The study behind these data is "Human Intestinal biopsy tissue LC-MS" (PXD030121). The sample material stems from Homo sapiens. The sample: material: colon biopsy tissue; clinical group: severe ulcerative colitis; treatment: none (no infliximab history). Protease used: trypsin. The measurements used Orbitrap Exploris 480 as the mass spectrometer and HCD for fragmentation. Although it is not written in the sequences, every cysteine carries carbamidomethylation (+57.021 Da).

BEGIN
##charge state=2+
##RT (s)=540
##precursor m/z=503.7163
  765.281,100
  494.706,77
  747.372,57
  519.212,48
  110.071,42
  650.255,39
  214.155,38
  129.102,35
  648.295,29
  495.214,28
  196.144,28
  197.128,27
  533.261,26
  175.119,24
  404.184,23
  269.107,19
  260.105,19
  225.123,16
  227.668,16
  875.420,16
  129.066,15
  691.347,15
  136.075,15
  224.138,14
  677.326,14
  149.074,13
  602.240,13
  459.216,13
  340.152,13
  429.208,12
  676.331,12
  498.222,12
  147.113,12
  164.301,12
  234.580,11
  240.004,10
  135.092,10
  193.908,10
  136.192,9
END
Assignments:
y1 175.119
y3 404.184
y4 519.212
y5 650.255
y6 765.281
b2-H2O 224.138
b2-NH3 225.123
b3-NH3 340.152
a2 214.155
precursor-H2O++ 494.706
Best candidate: QIDMDNDR
Assignment confidence: near certain, 99%
Precursor error: -0.5 ppm
Intensity explained: 42%
Bond coverage: 5 of 7
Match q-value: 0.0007
Order taken from the database: Q1-I2, N6-D7